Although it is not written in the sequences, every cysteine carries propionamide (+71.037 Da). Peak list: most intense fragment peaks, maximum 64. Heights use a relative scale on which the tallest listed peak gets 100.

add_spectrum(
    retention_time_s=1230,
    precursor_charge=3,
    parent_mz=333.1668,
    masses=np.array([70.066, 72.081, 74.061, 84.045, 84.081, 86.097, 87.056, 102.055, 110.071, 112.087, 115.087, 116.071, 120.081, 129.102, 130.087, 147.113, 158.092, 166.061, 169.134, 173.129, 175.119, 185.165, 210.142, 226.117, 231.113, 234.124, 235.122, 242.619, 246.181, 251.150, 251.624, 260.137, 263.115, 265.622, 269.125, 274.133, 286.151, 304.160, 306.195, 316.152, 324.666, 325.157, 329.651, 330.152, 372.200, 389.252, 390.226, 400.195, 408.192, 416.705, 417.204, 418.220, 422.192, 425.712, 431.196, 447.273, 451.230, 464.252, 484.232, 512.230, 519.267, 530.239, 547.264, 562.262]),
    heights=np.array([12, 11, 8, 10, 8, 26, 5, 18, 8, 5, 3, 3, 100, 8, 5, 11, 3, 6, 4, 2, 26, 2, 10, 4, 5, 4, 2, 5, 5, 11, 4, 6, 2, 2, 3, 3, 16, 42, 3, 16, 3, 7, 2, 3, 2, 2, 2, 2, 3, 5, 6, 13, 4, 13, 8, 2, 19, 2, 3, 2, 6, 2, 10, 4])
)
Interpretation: FRNEFER - 99%
Modified residues: none | Chemical formula: C44H64N14O13 | Monoisotopic mass: 996.4777 Da | Precursor error: +0.8 ppm | Bond coverage: 5 of 6 | Protein's organism: Bos taurus | Measured neutral mass: 996.479 Da
Fragment ions:
mz,ion
84.045,imm(E-H2O)
87.056,imm(N)
102.055,imm(E)
112.087,imm(R-NH3)
120.081,imm(F)
158.092,y1-NH3
175.119,y1
226.117,y3^2
265.622,b4-NH3^2
274.133,b4^2
286.151,y2-H2O
304.160,y2
390.226,a3
400.195,int RNE
416.705,y6-H2O^2
417.204,y6-NH3^2
418.220,b3
425.712,y6^2
451.230,y3
519.267,a4
530.239,b4-NH3
547.264,b4
562.262,y4-H2O

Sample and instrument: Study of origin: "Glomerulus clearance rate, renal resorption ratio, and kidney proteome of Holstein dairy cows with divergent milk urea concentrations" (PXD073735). The sample was prepared from Bos taurus. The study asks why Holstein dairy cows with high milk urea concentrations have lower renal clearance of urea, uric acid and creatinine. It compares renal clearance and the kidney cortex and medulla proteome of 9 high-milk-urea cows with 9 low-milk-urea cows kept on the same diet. Conditions of this sample: strain: German Holstein; material: kidney cortex and medulla; medium: total mixed ration, 15% crude protein. Proteins were subjected to digestion with trypsin. Instrument of acquisition: Q Exactive HF.